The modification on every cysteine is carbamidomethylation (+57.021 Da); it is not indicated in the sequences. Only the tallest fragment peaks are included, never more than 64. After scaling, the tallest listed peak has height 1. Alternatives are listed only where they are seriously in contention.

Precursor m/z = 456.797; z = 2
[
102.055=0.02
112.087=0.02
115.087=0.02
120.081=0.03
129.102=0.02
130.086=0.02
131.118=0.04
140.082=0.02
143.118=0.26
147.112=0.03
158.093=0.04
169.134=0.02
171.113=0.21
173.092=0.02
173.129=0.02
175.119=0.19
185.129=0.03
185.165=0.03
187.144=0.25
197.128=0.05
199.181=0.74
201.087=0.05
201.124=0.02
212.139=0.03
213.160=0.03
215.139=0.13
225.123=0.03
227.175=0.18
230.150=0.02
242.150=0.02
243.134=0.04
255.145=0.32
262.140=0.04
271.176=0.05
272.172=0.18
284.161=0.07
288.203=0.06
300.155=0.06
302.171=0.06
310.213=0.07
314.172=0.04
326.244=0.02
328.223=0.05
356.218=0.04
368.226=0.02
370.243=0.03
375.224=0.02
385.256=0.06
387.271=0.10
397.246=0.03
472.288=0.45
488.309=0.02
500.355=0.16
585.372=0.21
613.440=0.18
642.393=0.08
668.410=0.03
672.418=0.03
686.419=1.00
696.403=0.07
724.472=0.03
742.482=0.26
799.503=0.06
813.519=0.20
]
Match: VAELLVLR, probability 0.95
Neutral mass: 911.579 Da
Fragment matches: y1+ (175.119); y2+ (288.203); y3+ (387.271); y4+ (500.355); y5+ (613.440); y6+ (742.482); y7+ (813.519); b2+ (171.113); b3+ (300.155); y1-NH3+ (158.093); y2-NH3+ (271.176); y3-NH3+ (370.243); y6-H2O+ (724.472); a2+ (143.118); int(AEL) (314.172); int(LLV) (326.244); int(ELL) (356.218); imm(E) (102.055); imm(R-NH3) (112.087)
Probable co-eluting peptide: LITISIPR [z=2] - b2+ (227.175); y2+ (272.172); b3+ (328.223); y3+ (385.256); y4+ (472.288); y5+ (585.372); y6+ (686.419); y7+ (799.503)

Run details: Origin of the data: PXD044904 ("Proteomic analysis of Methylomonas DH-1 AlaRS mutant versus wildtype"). organism=Methylomonas sp. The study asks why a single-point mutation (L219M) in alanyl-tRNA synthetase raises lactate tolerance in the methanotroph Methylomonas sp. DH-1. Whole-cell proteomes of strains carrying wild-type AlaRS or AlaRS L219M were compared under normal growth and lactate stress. Recorded for this sample: strain: DH-1; material: cells; medium: nitrate mineral salts medium with 20% methane. The protein sample was treated with trypsin for digestion. These are HCD spectra acquired on Q Exactive Plus.